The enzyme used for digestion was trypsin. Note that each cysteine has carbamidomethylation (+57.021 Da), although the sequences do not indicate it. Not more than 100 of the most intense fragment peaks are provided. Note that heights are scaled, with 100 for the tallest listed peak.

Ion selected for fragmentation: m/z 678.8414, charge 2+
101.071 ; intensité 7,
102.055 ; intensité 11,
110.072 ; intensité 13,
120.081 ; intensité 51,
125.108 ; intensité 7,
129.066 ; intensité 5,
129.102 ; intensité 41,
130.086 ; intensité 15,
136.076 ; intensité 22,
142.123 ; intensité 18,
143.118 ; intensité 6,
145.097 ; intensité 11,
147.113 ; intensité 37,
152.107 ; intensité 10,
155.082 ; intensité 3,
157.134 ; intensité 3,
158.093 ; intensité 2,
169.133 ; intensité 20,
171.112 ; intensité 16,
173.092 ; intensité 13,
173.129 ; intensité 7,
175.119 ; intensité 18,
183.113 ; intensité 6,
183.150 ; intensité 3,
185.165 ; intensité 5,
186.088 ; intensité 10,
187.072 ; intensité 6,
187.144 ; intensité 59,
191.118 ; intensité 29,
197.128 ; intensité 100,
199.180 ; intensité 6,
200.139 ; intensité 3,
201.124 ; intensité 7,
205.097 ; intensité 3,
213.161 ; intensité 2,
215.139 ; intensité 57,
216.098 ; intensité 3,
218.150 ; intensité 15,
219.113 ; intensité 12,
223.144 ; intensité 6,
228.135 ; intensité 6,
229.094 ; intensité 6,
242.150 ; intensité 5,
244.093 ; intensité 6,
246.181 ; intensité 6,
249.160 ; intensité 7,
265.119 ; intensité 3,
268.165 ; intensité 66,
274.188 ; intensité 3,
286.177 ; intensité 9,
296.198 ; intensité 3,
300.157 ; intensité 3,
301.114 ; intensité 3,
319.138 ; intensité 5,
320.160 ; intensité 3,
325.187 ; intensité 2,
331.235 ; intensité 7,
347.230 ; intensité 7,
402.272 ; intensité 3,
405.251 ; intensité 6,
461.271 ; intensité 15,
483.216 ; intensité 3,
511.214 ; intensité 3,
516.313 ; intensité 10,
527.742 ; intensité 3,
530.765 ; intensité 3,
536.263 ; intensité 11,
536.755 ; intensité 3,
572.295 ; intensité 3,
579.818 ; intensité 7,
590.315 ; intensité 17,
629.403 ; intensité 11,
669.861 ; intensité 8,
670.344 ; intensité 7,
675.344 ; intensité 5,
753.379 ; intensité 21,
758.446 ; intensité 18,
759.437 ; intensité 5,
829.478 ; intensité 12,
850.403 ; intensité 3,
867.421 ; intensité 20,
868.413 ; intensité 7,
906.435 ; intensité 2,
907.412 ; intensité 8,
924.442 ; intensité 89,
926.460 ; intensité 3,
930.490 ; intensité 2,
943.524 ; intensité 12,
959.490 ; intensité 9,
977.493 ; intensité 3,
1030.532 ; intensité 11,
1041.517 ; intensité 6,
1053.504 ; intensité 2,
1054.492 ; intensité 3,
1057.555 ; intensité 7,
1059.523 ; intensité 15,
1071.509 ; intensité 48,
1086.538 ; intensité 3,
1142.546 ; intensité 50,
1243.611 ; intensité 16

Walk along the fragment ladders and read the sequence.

The precursor has m/z 678.8414 and charge 2+, which gives a neutral mass of 1355.668 Da.

The y series goes from the C-terminus, and its starting value is water plus a proton (19.018):
y1 147.113: +128.095 = K
y2 246.181: +99.068 = V
y3 347.230: +101.049 = T
y4 461.271: +114.041 = N
y5 590.315: +129.044 = E
y6 753.379: +163.064 = Y
y7 867.421: +114.042 = N
y8 924.442: +57.021 = G
y9 1071.509: +147.067 = F
y10 1142.546: +71.037 = A
y11 1243.611: +101.065 = T
Subtract the last y ion from the whole peptide (MH+): 113.06 = L/I

b series (read from the N-terminus; start 1.007, a proton):
b2 215.139: +214.132 = a gap that fits L/I + T (order open)
b3 286.177: +71.038 = A

The peptide assignment is LTAFGNYENTVK, for which the calculated mass is 1355.672 Da. The steps do not tell L from I, so the letters chosen there are not shown by the ladders.

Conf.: near certain, 99%
Peak identities: 197.128 [b_2-H2O] | 924.442 [y_8] | 268.165 [b_3-H2O] | 187.144 [a_2] | 215.139 [b_2] | 120.081 [imm(F)] | 1142.546 [y_10] | 1071.509 [y_9] | 129.102 [y_1-H2O] | 147.113 [y_1] | 191.118 [AF-CO internal] | 136.076 [imm(Y)] | 753.379 [y_6] | 867.421 [y_7] | 590.315 [y_5] | 1243.611 [y_11] | 130.086 [y_1-NH3] | 461.271 [y_4] | 173.092 [TA internal] | 219.113 [AF internal] | 145.097 [TA-CO internal] | 536.263 [y_9++] | 102.055 [imm(E)] | 286.177 [b_3] | 907.412 [y_8-NH3] | 347.230 [y_3] | 173.129 [TV-CO internal] | 201.124 [TV internal] | 244.093 [EN internal] | 183.113 [TV-H2O internal] | 246.181 [y_2] | 319.138 [FGN internal] | 205.097 [FG internal] | 850.403 [y_7-NH3] | 1054.492 [y_9-NH3] | 527.742 [y_9-NH3++] | 155.082 [TA-H2O internal] | 216.098 [NT internal] | 320.160 [TAF internal] | 1053.504 [y_9-H2O] | 906.435 [y_8-H2O]
Apparently also in the isolation window: LGENNAELNALAK, charge 2, m/z 678.86; its peaks: 171.112 [b_2] | 218.150 [y_2] | 300.157 [b_3] | 331.235 [y_3] | 402.272 [y_4] | 516.313 [y_5] | 629.403 [y_6] | 758.446 [y_7] | 829.478 [y_8] | 943.524 [y_9]